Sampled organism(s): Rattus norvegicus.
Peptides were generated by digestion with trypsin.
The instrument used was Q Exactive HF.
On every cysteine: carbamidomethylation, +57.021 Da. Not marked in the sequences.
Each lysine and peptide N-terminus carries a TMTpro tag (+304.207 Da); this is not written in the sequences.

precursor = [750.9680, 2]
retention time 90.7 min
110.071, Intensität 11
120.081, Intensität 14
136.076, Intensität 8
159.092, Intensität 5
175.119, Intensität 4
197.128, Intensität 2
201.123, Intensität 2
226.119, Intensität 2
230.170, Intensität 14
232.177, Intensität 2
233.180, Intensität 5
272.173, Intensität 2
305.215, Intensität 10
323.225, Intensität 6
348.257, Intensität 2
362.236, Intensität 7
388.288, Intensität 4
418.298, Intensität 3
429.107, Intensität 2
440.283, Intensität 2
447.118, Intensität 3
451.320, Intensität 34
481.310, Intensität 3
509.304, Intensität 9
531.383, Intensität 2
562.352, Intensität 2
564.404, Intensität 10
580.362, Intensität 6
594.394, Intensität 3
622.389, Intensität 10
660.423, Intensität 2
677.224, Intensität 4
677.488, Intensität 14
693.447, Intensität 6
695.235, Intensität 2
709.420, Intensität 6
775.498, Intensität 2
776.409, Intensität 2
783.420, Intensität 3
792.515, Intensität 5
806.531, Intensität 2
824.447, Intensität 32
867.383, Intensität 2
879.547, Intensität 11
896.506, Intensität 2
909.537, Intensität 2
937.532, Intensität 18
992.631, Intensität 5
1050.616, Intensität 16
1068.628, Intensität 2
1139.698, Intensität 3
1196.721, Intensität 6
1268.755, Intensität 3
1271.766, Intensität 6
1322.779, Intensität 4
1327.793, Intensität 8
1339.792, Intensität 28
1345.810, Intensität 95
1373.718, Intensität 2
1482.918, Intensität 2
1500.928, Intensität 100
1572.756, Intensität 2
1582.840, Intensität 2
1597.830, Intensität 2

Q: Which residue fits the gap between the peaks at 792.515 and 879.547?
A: gap=87.032; residue=serine (S); residue mass=87.032

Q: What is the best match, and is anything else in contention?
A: GFLSDLLK
Estimated confidence: 99%

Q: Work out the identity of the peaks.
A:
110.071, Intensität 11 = unknown
120.081, Intensität 14 = imm F
136.076, Intensität 8 = unknown
159.092, Intensität 5 = unknown
175.119, Intensität 4 = unknown
197.128, Intensität 2 = unknown
201.123, Intensität 2 = unknown
226.119, Intensität 2 = unknown
230.170, Intensität 14 = unknown
232.177, Intensität 2 = unknown
233.180, Intensität 5 = unknown
272.173, Intensität 2 = unknown
305.215, Intensität 10 = intact tag
323.225, Intensität 6 = unknown
348.257, Intensität 2 = unknown
362.236, Intensität 7 = b1
388.288, Intensität 4 = unknown
418.298, Intensität 3 = unknown
429.107, Intensität 2 = unknown
440.283, Intensität 2 = unknown
447.118, Intensität 3 = unknown
451.320, Intensität 34 = y1
481.310, Intensität 3 = a2
509.304, Intensität 9 = b2
531.383, Intensität 2 = unknown
562.352, Intensität 2 = unknown
564.404, Intensität 10 = y2
580.362, Intensität 6 = unknown
594.394, Intensität 3 = a3
622.389, Intensität 10 = b3
660.423, Intensität 2 = unknown
677.224, Intensität 4 = unknown
677.488, Intensität 14 = y3
693.447, Intensität 6 = unknown
695.235, Intensität 2 = unknown
709.420, Intensität 6 = b4
775.498, Intensität 2 = unknown
776.409, Intensität 2 = unknown
783.420, Intensität 3 = unknown
792.515, Intensität 5 = y4
806.531, Intensität 2 = unknown
824.447, Intensität 32 = b5
867.383, Intensität 2 = unknown
879.547, Intensität 11 = y5
896.506, Intensität 2 = unknown
909.537, Intensität 2 = a6
937.532, Intensität 18 = b6
992.631, Intensität 5 = y6
1050.616, Intensität 16 = b7
1068.628, Intensität 2 = unknown
1139.698, Intensität 3 = y7
1196.721, Intensität 6 = unknown
1268.755, Intensität 3 = unknown
1271.766, Intensität 6 = unknown
1322.779, Intensität 4 = unknown
1327.793, Intensität 8 = unknown
1339.792, Intensität 28 = unknown
1345.810, Intensität 95 = unknown
1373.718, Intensität 2 = unknown
1482.918, Intensität 2 = unknown
1500.928, Intensität 100 = precursor
1572.756, Intensität 2 = unknown
1582.840, Intensität 2 = unknown
1597.830, Intensität 2 = unknown

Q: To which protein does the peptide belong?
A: Calretinin (Calb2, P47728), residues 134 to 141.

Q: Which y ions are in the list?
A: y1, y2, y3, y4, y5, y6 and y7.

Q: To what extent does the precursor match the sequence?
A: theoretical_mz=750.9677; error=+0.4 ppm.

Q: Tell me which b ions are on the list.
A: b1, b2, b3, b4, b5, b6 and b7.